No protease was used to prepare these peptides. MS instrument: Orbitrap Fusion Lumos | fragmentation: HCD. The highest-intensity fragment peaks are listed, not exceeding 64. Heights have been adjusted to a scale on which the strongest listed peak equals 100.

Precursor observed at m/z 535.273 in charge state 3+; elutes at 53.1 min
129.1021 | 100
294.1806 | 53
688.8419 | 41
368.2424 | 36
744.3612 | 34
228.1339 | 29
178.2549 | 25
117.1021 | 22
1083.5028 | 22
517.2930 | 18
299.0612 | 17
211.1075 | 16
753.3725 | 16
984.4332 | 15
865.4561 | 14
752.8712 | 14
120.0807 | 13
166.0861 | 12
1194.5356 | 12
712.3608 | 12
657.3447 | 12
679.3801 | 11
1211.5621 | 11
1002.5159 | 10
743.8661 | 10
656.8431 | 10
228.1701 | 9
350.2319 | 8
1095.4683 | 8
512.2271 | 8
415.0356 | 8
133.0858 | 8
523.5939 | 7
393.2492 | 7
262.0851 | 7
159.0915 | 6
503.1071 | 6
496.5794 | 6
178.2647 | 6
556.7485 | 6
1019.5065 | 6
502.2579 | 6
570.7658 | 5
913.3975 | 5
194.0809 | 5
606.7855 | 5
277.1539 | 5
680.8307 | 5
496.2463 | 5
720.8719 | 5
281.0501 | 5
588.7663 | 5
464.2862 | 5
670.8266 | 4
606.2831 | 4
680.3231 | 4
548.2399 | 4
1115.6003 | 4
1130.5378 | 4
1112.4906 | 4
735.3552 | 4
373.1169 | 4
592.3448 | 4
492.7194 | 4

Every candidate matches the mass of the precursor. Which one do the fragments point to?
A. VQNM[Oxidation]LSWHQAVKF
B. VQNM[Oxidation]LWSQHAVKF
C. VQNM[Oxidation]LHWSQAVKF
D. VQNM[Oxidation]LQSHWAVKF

Selected: C, VQNM[Oxidation]LHWSQAVKF.

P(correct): 99%
Fragment ions: 120.08 -> immonium F; 159.09 -> immonium W; 166.09 -> y1+; 211.11 -> b2-NH3+; 228.13 -> b2+; 228.17 -> internal-VK; 262.09 -> internal-NM[Oxidation]; 277.15 -> y2-NH3+; 294.18 -> y2+; 393.25 -> y3+; 464.29 -> y4+; 512.23 -> internal-NM[Oxidation]LH; 570.77 -> b9++; 592.34 -> y5+; 606.28 -> b10++; 606.79 -> b10++ isotope; 656.84 -> y11-CH4SO++; 657.34 -> y11-CH4SO++ isotope; 679.38 -> y6+; 680.32 -> y11-NH3++; 680.83 -> y11-NH3++ isotope; 688.84 -> y11++; 720.87 -> y12-CH4SO++; 743.87 -> y12-H2O++; 744.36 -> y12-NH3++; 752.87 -> y12++; 753.37 -> y12++ isotope; 865.46 -> y7+; 1002.52 -> y8+; 1115.60 -> y9+; 1194.54 -> b10-NH3+; 1211.56 -> b10+